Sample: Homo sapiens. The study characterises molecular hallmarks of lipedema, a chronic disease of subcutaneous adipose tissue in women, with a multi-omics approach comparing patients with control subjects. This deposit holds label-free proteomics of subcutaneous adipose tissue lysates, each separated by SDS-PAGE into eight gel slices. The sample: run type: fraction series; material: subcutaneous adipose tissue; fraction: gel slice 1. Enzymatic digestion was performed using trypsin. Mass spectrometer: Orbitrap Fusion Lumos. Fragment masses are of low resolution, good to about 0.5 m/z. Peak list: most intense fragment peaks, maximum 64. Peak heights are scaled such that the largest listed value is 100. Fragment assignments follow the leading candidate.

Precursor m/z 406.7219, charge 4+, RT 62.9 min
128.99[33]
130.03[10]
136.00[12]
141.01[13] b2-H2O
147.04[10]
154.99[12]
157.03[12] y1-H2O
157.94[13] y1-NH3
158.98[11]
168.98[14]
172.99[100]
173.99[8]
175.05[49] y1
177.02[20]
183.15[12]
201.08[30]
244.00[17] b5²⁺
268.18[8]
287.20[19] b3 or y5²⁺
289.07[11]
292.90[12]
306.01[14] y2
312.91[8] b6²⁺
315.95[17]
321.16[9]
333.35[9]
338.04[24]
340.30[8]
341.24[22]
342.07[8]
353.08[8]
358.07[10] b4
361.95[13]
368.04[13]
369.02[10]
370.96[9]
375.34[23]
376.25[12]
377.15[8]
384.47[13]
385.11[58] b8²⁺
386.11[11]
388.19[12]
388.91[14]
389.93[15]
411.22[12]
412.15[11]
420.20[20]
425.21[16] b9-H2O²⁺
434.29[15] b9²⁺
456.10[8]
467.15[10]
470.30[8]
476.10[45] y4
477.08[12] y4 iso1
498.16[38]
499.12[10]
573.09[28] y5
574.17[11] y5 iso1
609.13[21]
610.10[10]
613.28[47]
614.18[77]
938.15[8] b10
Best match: TGKAEHGSVALPAVMR, probability 99%
Calculated mass: 1622.8563 Da; Precursor mass error: +1.4 ppm; Matched intensity: 29%; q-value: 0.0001; Protein's organism: Homo sapiens; Order not shown by the fragments: T1-A4, G7-S8, A13-V14